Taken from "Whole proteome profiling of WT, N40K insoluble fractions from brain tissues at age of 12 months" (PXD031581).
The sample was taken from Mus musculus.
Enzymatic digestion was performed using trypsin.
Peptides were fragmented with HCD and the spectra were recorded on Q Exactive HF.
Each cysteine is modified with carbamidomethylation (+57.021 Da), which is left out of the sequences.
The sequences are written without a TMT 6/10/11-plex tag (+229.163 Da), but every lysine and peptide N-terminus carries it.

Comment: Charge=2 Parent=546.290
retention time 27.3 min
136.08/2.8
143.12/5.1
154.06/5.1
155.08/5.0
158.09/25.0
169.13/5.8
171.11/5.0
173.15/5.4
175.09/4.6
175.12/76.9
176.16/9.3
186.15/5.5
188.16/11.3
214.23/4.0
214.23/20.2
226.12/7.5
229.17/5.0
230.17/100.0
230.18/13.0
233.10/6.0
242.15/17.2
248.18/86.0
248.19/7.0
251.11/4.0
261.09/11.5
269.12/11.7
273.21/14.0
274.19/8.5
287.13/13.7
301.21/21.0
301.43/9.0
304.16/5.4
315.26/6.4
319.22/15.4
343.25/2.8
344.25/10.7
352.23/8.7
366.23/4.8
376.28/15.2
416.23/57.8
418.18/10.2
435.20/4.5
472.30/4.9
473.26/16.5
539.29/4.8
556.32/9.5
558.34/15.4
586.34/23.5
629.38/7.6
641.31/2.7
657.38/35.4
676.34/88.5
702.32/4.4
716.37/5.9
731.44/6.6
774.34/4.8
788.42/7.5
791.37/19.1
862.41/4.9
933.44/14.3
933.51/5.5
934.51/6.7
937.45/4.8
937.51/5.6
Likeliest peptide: AN[Deamidated]GLAMER (99%)
Mods: deamidation on N2 | Chemical formula: C42[13C]4H79N12[15N]O15S | Bond coverage: 7 of 7 | Source protein: Arf-GAP with GTPase, ANK repeat and PH domain-containing protein 3 (Agap3, Q8VHH5) | Species: Mus musculus | Observed mass: 1090.565 Da
Fragment assignments:
| m/z | ion |
|---|---|
| 143.12 | internal-GL-CO |
| 158.09 | y1-NH3 |
| 171.11 | internal-GL |
| 175.12 | y1 |
| 230.17 | cleaved tag |
| 233.10 | internal-ME-CO |
| 242.15 | internal-GLA |
| 261.09 | internal-ME |
| 273.21 | a1 |
| 287.13 | y2-NH3 |
| 301.21 | b1 |
| 304.16 | y2 |
| 416.23 | b2 |
| 418.18 | y3-NH3 |
| 435.20 | y3 |
| 473.26 | b3 |
| 558.34 | a4 |
| 586.34 | b4 |
| 629.38 | a5 |
| 657.38 | b5 |
| 676.34 | y6 |
| 774.34 | y7-NH3 |
| 788.42 | b6 |
| 791.37 | y7 |